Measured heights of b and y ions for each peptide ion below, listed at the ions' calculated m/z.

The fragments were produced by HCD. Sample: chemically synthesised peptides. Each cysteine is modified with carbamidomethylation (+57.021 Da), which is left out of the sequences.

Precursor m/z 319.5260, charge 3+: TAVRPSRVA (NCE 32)
{685.410, 6%} <y6>; {529.309, 100%} <y5>; {432.257, 19%} <y4>; {428.262, 81%} <b4>; {392.743, 83%} <y7(2+)>; {345.224, 11%} <y3>;
{343.209, 67%} <y6(2+)>; {265.158, 10%} <y5(2+)>; {173.092, 30%} <b2>

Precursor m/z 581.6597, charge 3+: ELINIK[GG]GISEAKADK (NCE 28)
{1160.627, 5%} <y10>; {918.489, 25%} <y9>; {882.504, 2%} <b7>; {861.468, 4%} <y8>; {807.465, 7%} <y14(2+)>; {798.933, 2%} <b14(2+)>;
{750.923, 68%} <y13(2+)>; {748.384, 40%} <y7>; {694.381, 100%} <y12(2+)>; {661.352, 9%} <y6>; {637.359, 40%} <y11(2+)>; {583.345, 6%} <b5>;
{580.817, 63%} <y10(2+)>; {532.309, 11%} <y5>; {470.261, 12%} <b4>; {461.272, 4%} <y4>; {459.748, 23%} <y9(2+)>; {431.237, 3%} <y8(2+)>;
{413.245, 8%} <b6(2+)>; {374.695, 16%} <y7(2+)>; {356.218, 5%} <b3>; {333.177, 7%} <y3>; {331.179, 1%} <y6(2+)>; {266.658, 3%} <y5(2+)>;
{262.140, 3%} <y2>; {243.134, 27%} <b2>; {147.113, 7%} <y1>

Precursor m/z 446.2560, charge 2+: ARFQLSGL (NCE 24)
{760.410, 74%} <b7>; {703.389, 100%} <b6>; {664.366, 2%} <y6>; {616.357, 70%} <b5>; {503.272, 27%} <b4>; {389.239, 7%} <y4>;
{380.709, 8%} <b7(2+)>; {375.214, 2%} <b3>; {352.198, 11%} <b6(2+)>; {308.682, 3%} <b5(2+)>; {276.155, 30%} <y3>; {252.140, 2%} <b4(2+)>;
{228.146, 4%} <b2>; {189.123, 78%} <y2>; {132.102, 42%} <y1>

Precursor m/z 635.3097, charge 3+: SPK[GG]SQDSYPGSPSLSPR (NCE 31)
{1248.549, 3%} <b11>; {1007.443, 43%} <b8>; {897.479, 100%} <y9>; {844.380, 21%} <b7>; {800.426, 42%} <y8>; {757.348, 10%} <b6>;
{743.405, 22%} <y7>; {656.373, 100%} <y6>; {642.321, 5%} <b5>; {559.320, 21%} <y5>; {530.775, 4%} <y10(2+)>; {514.262, 4%} <b4>;
{504.225, 2%} <b8(2+)>; {472.288, 9%} <y4>; {449.243, 77%} <y9(2+)>; {427.230, 11%} <b3>; {422.693, 3%} <b7(2+)>; {379.177, 3%} <b6(2+)>;
{372.206, 9%} <y7(2+)>; {359.204, 13%} <y3>; {328.690, 38%} <y6(2+)>; {272.172, 5%} <y2>; {214.119, 6%} <b3(2+)>; {185.092, 8%} <b2>;
{175.119, 4%} <y1>

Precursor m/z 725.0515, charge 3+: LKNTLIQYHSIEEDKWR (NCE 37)
{1603.786, 8%} <y12>; {1490.702, 23%} <y11>; {1362.644, 42%} <y10>; {1199.580, 69%} <y9>; {1062.521, 100%} <y8>; {975.489, 44%} <y7>;
{966.484, 17%} <y15(2+)>; {909.463, 10%} <y14(2+)>; {862.405, 46%} <y6>; {858.939, 11%} <y13(2+)>; {802.397, 19%} <y12(2+)>; {745.855, 8%} <y11(2+)>;
{733.363, 32%} <y5>; {681.826, 6%} <y10(2+)>; {604.320, 22%} <y4>; {600.294, 27%} <y9(2+)>; {570.361, 6%} <b5>; {489.293, 89%} <y3>;
{457.277, 8%} <b4>; {361.198, 16%} <y2>; {356.229, 17%} <b3>; {242.186, 27%} <b2>; {175.119, 45%} <y1>

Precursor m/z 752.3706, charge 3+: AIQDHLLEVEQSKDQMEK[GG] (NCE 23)
{1276.653, 13%} <b11>; {1148.595, 20%} <b10>; {1107.510, 16%} <y8>; {1035.992, 17%} <y16(2+)>; {1019.552, 36%} <b9>; {997.978, 91%} <b17(2+)>;
{979.451, 24%} <y7>; {971.962, 10%} <y15(2+)>; {933.457, 38%} <b16(2+)>; {920.484, 32%} <b8>; {914.449, 12%} <y14(2+)>; {892.419, 12%} <y6>;
{867.936, 21%} <b15(2+)>; {803.907, 13%} <b14(2+)>; {791.441, 16%} <b7>; {764.324, 9%} <y5>; {732.835, 8%} <y11(2+)>; {668.314, 10%} <y10(2+)>;
{521.239, 17%} <y3>; {390.198, 29%} <y2>; {261.156, 100%} <y1>; {185.128, 11%} <b2>

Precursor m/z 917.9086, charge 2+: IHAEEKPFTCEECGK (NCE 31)
{1688.704, 1%} <b14>; {1631.683, 2%} <b13>; {1584.667, 41%} <y13>; {1513.630, 18%} <y12>; {1471.652, 7%} <b12>; {1384.587, 14%} <y11>;
{1342.610, 3%} <b11>; {1255.545, 22%} <y10>; {1213.567, 2%} <b10>; {1127.450, 100%} <y9>; {1053.536, 2%} <b9>; {1030.397, 5%} <y8>;
{952.489, 5%} <b8>; {883.328, 16%} <y7>; {861.367, 52%} <y14(2+)>; {844.856, 4%} <b14(2+)>; {816.345, 4%} <b13(2+)>; {805.420, 3%} <b7>;
{792.837, 26%} <y13(2+)>; {782.281, 10%} <y6>; {757.319, 2%} <y12(2+)>; {736.330, 4%} <b12(2+)>; {708.367, 24%} <b6>; {671.808, 2%} <b11(2+)>;
{628.276, 2%} <y10(2+)>; {622.250, 6%} <y5>; {580.273, 30%} <b5>; {493.208, 9%} <y4>; {451.230, 23%} <b4>; {364.165, 20%} <y3>;
{322.187, 39%} <b3>; {251.150, 78%} <b2>; {204.134, 9%} <y2>; {147.113, 2%} <y1>

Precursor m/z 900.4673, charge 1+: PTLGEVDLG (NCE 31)
{825.435, 16%} <b8>; {712.351, 91%} <b7>; {702.367, 6%} <y7>; {597.324, 50%} <b6>; {498.256, 100%} <b5>; {369.213, 21%} <b4>;
{312.192, 23%} <b3>; {199.108, 30%} <b2>

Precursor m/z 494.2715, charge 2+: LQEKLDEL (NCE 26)
{856.441, 100%} <b7>; {727.398, 76%} <b6>; {612.372, 29%} <b5>; {499.287, 17%} <b4>; {489.255, 2%} <y4>; {428.724, 2%} <b7(2+)>;
{376.171, 5%} <y3>; {371.193, 5%} <b3>; {364.203, 2%} <b6(2+)>; {261.145, 7%} <y2>; {242.150, 3%} <b2>; {132.102, 70%} <y1>